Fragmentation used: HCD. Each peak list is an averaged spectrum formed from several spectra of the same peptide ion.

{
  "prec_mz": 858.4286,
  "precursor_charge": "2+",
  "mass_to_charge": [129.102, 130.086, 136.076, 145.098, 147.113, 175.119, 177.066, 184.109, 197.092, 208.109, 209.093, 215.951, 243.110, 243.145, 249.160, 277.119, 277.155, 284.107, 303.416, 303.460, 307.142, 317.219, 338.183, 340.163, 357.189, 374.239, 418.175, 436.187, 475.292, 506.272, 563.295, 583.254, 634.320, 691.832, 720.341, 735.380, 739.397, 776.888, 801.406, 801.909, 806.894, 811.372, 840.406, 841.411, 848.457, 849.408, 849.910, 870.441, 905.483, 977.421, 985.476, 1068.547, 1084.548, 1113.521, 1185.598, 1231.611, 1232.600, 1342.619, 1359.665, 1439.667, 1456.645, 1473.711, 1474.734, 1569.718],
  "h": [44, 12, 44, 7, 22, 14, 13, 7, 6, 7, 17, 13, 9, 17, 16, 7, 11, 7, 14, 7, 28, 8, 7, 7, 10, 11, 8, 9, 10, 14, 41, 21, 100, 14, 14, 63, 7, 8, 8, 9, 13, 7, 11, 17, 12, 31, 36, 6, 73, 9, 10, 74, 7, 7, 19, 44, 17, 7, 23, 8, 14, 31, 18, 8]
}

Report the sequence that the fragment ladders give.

The precursor sits at m/z 858.4286 with charge 2+, so the neutral mass is 1714.843 Da.

y ions in order from the C-terminus, measured from water plus a proton (19.018):
y1 175.119: +156.101 = R
y2 338.183: +163.064 = Y
y4 506.272: +168.089 = perhaps A + P (order unknown)
y5 563.295: +57.023 = G
y7 735.380: +172.085 = perhaps A + T (order unknown)
y8 848.457: +113.077 = L/I
y9 905.483: +57.026 = G
y10 1068.547: +163.064 = Y
y11 1231.611: +163.064 = Y
y12 1359.665: +128.054 = Q
y13 1473.711: +114.046 = N
Mass difference, last y ion to MH+: 242.14 = perhaps E + L/I, or K + N (order unknown)

b ions, from the N-terminus, starting at a proton (1.007):
b2 243.145: +242.138 = perhaps E + L/I, or K + N (order unknown)
b3 357.189: +114.044 = N
b 811.372: +454.183 = an unread stretch

Partial sequence: <gap 242.138>NQYYGL<gap 172.085>G<gap 168.089>YR. Read L as L or I.

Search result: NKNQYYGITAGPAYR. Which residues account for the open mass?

- NK: calculated 242.138, observed 242.138
- TA: calculated 172.085, observed 172.085
- PA: calculated 168.090, observed 168.089
The whole peptide comes to 1714.843 Da, against 1714.843 measured.

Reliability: 99%
Peak identities:
175.119 → y1
338.183 → y2
506.272 → y4
563.295 → y5
735.380 → y7
848.457 → y8
905.483 → y9
1068.547 → y10
1231.611 → y11
1359.665 → y12
1473.711 → y13
801.406 → y14^2+
243.145 → b2
357.189 → b3
811.372 → b6
340.163 → b3-NH3
849.910 → precursor-NH3^2+
243.110 → internal NQ
136.076 → Y immonium
801.909 → y14^2+ 13C
1232.600 → y11 13C
1474.734 → y13 13C